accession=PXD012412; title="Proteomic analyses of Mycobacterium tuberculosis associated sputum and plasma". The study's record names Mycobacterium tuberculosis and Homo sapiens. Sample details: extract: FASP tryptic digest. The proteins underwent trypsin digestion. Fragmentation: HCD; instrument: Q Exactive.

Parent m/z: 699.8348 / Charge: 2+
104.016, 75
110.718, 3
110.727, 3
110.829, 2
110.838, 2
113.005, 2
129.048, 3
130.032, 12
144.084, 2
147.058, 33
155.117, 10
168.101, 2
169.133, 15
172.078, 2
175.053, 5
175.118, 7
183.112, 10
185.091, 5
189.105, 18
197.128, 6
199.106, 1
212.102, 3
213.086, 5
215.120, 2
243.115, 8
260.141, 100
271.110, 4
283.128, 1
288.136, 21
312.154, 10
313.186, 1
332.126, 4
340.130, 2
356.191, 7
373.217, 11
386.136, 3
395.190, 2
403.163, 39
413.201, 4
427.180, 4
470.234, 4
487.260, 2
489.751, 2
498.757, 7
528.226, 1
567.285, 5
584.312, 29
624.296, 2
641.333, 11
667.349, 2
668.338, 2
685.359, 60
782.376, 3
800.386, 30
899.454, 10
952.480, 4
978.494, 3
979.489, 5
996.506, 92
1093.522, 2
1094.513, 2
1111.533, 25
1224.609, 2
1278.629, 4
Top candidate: C[Propionamide]LDPVDTPNPTR [fairly high, 90%]
Precursor mass error: -4.2 ppm | Cleavages seen: 10 of 11 | Precursor neutral mass: 1397.655 Da
Peak assignments: a2 260.14, y9 996.51, y6 685.36, b3 403.16, a1 147.06, y7 800.39, y5 584.31, y10 1111.53, b2 288.14, internal PV-CO 169.13, y3 373.22, internal DPV 312.15, y8 899.45, y1 175.12, y3-NH3 356.19, y9++ 498.76, internal PV 197.13, y5-NH3 567.29, internal DP 213.09, internal DP-CO 185.09, y4-NH3 470.23, internal PVDT 413.20, internal DPVD 427.18, internal PN 212.10, y9-H2O 978.49, y7-H2O 782.38, y10-NH3 1094.51, y6-NH3 668.34, y9-H2O++ 489.75, internal PVDTPN 624.30, y4 487.26, y11 1224.61, y6-H2O 667.35, y10-H2O 1093.52, internal TP 199.11